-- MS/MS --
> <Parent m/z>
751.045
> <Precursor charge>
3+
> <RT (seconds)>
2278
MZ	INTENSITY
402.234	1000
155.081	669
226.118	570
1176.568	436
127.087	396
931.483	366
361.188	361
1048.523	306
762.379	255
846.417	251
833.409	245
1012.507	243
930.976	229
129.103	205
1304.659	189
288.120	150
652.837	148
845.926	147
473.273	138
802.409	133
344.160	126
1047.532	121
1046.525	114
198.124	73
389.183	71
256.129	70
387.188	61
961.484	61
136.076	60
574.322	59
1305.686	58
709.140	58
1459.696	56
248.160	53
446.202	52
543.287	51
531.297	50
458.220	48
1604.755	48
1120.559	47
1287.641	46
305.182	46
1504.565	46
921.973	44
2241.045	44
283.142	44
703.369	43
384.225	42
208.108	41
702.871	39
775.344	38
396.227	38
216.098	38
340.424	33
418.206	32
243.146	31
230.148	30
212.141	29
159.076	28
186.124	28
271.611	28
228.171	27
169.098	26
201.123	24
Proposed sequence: TISLQMGTNKGASQAGMTAPGTK isolated at M+1
Estimated probability: 0.85
Chemical formula: C92H160N28O33S2; Theoretical neutral mass: 2249.1144 Da; Matched intensity: 47%; Backbone bonds with an ion: 11 of 22; Protein match: Calponin-1 (CNN1, P51911); Organism: Homo sapiens; Neutral mass: 2250.113 Da (M+1 peak); Order not shown by the fragments: T1-N9, G11-A12, G16-M17, T22-K23
Explained peaks: [(129.103, "y1-H2O"), (216.098, "internal GAS"), (226.118, "internal APG"), (230.148, "y2-H2O"), (248.160, "y2"), (256.129, "internal PGT"), (305.182, "y3"), (344.160, "internal GASQ"), (384.225, "y4-H2O"), (402.234, "y4"), (473.273, "y5"), (574.322, "y6"), (652.837, "y14^2"), (762.379, "y8"), (833.409, "y9"), (961.484, "y10"), (1048.523, "y11"), (1176.568, "y13"), (1287.641, "y14-NH3"), (1304.659, "y14")]

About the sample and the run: The biological material was derived from Homo sapiens. For these spectra the fragmentation method was HCD.